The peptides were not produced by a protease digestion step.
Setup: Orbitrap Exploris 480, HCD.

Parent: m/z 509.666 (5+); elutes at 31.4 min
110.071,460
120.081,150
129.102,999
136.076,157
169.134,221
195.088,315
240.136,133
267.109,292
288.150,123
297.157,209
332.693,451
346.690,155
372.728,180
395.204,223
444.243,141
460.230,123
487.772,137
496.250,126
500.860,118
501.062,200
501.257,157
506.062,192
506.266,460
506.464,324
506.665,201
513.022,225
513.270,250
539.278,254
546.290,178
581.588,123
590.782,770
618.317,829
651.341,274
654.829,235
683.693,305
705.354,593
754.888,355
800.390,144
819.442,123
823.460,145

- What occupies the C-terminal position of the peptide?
  R (arginine).

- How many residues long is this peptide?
  The peptide is 22 residues long.

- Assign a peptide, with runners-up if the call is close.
  #1 HEKTPVSEKVTKCCTESLVNRR (very strong, 99%)

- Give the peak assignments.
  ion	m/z
immonium H	110.071
b2	267.109
b5-H2O++	288.150
b5++	297.157
b6++	346.690
y6++	372.728
b3	395.204
internal VSEK	444.243
y8++	487.772
b4	496.250
p-H2O^5	506.062
p-NH3^5	506.266
p-NH3^5 13C	506.464
p-NH3^5 13C2	506.665
y9++	539.278
y14+++	546.290
y10++	590.782
y16+++	618.317
y17+++	651.341
y11++	654.829
y18+++	683.693
y12++	705.354
y13++	754.888